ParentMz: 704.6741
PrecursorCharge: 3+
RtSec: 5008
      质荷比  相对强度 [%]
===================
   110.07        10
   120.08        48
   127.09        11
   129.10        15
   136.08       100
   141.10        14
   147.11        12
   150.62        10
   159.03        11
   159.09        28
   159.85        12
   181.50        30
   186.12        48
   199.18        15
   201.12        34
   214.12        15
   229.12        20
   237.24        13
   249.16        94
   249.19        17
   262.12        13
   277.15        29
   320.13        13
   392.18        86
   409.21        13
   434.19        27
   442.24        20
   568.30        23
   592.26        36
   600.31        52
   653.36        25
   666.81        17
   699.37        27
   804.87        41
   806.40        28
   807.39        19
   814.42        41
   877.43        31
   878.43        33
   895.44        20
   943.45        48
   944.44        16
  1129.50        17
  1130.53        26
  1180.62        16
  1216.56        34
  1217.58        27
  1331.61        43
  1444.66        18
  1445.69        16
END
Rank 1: IYDIYLDSWEDVGTHGTK (confidence 0.90)
Modified residues: none | Calculated mass: 2110.9848 Da | Error: +7.4 ppm | Bond coverage: 8 of 17 | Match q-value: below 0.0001 | From protein: Polypeptide n-acetylgalactosaminyltransferase 12, putative (TGME49_258770, A0A125YYQ7) | Protein positions: 273-290 | Precursor neutral mass: 2111.000 Da
Peaks accounted for:
110.07	immonium H
129.10	y1-H2O
136.08	immonium Y
147.11	y1
159.09	immonium W
201.12	internal-DI-CO
229.12	internal-DI
249.16	a2
277.15	b2
392.18	b3
442.24	y4
600.31	y6
878.43	b7-H2O
943.45	y9
1216.56	y11
1444.66	y13

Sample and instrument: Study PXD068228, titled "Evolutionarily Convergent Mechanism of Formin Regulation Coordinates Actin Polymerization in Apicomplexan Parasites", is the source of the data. In terms of species, the sample is from Toxoplasma gondii ME49. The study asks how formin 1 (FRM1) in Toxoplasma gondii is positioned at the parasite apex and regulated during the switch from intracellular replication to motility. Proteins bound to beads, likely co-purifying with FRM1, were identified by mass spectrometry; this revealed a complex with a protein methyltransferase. Recorded for this sample: strain: ME49; extract: in-gel tryptic digest. Digestion: trypsin. Tandem mass spectra were obtained on Orbitrap Eclipse.